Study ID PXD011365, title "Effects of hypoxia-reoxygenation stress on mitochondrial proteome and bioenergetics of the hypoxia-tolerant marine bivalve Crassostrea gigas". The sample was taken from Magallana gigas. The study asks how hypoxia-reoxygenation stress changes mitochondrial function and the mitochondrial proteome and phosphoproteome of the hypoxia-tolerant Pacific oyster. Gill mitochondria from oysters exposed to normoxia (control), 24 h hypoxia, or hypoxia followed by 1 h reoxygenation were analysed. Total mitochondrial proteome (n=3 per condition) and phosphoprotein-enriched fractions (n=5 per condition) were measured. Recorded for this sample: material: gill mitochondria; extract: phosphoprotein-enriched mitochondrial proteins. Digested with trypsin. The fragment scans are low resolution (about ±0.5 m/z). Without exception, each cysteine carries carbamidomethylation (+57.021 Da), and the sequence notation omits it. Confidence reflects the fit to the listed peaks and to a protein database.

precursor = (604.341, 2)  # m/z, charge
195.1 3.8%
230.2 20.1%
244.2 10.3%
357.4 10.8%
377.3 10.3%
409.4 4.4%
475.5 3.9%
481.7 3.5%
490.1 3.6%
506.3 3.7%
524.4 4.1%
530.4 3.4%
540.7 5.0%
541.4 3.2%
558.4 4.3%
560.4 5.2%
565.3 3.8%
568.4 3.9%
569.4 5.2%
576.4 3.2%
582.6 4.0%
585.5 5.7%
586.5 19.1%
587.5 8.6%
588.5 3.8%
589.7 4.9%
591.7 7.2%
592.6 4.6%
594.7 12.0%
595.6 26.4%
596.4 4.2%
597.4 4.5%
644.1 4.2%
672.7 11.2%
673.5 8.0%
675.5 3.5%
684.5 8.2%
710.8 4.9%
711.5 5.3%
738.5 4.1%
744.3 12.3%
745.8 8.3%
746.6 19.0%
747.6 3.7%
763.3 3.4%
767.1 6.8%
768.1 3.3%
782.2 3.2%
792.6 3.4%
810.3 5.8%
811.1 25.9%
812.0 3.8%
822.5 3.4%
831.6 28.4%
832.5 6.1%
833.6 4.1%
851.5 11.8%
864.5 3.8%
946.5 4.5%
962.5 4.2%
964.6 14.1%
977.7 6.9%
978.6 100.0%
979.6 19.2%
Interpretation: TQFFDVILPK - high, 99%
Mods: none; Calculated mass: 1206.6649 Da; Intensity explained: 50%; Order not fixed by the main ion series: T1-Q2, P9-K10
Marked peaks:
b2 230.2
y2 244.2
y3 357.4
b3 377.3
b4-H2O 506.3
b4 524.4
y5 569.4
p-H2O++ 595.6
y6 684.5
b6 738.5
y7 831.6
y7 13C 832.5
b7 851.5
b8-H2O 946.5
b8 964.6
y8 978.6
y8 13C 979.6